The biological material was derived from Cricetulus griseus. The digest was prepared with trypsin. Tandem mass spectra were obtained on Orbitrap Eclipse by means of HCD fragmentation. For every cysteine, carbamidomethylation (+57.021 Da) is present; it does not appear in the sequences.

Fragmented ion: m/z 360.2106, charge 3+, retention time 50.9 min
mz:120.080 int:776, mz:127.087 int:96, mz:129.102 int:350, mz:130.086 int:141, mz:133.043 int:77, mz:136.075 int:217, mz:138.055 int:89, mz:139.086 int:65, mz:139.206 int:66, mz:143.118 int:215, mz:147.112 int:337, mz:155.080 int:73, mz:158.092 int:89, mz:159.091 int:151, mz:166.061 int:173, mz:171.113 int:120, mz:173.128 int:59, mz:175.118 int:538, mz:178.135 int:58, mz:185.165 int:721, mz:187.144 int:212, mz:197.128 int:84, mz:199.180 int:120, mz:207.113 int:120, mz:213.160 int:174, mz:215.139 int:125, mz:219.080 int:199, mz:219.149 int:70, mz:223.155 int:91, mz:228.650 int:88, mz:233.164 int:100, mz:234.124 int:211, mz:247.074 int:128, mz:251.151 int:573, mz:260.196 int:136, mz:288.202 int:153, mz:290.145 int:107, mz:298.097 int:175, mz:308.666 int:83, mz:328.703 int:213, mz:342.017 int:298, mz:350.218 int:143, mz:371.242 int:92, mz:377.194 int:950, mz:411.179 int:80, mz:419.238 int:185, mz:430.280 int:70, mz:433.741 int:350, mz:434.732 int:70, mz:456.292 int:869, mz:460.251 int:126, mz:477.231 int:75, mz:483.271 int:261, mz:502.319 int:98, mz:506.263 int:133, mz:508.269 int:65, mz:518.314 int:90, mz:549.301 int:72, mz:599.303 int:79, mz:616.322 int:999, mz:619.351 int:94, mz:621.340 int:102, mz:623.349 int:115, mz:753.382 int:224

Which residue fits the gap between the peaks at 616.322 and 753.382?
The gap amounts to 137.060; the matching residue is histidine (H) at residue mass 137.059.

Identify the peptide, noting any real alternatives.
LVLHCPALR (confidence 99%)

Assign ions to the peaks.
  616.322 y5
  377.194 y6(2+)
  456.292 y4
  185.165 a2
  251.151 int(LH)
  175.118 y1
  433.741 y7(2+)
  483.271 y8(2+)
  753.382 y6
  298.097 int(HC)
  213.160 b2
  288.202 y2
  350.218 int(VLH)
  223.155 int(LH-CO)
  158.092 y1-NH3
  228.650 y4(2+)
  308.666 y5(2+)
  411.179 int(LHC)
  599.303 y5-NH3
  133.043 immonium C(cam)